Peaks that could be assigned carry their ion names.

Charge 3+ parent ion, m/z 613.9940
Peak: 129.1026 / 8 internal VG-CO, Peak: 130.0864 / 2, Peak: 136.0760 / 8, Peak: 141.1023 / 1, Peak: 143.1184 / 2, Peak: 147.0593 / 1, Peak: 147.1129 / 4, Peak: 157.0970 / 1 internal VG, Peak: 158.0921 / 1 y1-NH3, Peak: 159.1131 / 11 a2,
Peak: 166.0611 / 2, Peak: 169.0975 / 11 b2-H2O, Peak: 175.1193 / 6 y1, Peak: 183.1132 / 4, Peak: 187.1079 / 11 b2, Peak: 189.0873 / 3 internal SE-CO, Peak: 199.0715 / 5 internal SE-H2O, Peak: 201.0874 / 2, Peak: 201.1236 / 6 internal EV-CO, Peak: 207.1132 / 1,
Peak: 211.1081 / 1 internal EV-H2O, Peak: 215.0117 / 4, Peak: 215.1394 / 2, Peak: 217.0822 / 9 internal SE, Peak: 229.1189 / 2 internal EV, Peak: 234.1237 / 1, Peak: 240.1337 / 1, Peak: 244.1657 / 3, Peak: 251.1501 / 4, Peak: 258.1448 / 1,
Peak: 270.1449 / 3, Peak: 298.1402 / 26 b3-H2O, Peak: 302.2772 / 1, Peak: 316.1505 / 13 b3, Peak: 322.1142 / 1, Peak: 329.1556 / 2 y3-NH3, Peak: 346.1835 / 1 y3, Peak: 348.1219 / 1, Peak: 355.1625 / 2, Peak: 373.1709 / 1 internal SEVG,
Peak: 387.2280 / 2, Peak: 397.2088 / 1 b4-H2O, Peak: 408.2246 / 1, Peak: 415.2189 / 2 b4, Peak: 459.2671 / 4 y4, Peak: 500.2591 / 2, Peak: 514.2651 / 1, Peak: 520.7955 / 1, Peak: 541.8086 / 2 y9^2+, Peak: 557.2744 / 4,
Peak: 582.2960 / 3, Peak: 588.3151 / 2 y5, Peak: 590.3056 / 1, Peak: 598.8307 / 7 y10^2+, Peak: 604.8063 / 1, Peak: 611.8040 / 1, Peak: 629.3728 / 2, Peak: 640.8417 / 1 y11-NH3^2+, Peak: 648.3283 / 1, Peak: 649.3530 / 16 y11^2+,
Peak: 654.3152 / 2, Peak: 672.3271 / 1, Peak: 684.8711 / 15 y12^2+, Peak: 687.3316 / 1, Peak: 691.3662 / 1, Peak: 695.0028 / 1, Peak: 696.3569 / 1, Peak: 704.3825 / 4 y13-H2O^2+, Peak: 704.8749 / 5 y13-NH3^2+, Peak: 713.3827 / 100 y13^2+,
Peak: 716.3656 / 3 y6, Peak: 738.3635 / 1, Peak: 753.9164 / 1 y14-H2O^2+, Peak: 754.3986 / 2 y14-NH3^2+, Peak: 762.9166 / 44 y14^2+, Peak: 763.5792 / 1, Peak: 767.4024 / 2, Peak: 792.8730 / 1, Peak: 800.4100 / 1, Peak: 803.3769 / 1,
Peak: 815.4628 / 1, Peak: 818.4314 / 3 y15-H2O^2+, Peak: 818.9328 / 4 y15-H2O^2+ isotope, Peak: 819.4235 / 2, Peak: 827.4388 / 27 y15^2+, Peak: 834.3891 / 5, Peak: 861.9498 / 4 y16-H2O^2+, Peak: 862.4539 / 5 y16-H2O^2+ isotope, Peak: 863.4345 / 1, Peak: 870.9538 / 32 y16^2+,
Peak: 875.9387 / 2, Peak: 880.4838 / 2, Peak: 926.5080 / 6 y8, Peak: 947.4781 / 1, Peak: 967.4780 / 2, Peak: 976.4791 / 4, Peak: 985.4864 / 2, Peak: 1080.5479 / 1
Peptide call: VSEVGATNRPIQELNGR (0.99)
Elemental formula: C76H130N26O27; Monoisotopic mass: 1838.9599 Da; Mass error: +0.2 ppm; Explained intensity: 79%; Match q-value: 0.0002; Species: Ectocarpus siliculosus

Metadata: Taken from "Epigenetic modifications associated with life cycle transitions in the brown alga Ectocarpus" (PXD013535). Taxon: Ectocarpus siliculosus. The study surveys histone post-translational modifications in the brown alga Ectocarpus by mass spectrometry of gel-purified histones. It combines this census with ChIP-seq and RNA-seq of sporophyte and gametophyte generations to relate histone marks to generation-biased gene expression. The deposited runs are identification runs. The sample: strain: Ec32; material: histones from isolated nuclei; extract: acid-extracted histones, SDS-PAGE gel band, protease digest. Proteins were digested with trypsin. Measured on Q Exactive HF-X (HCD).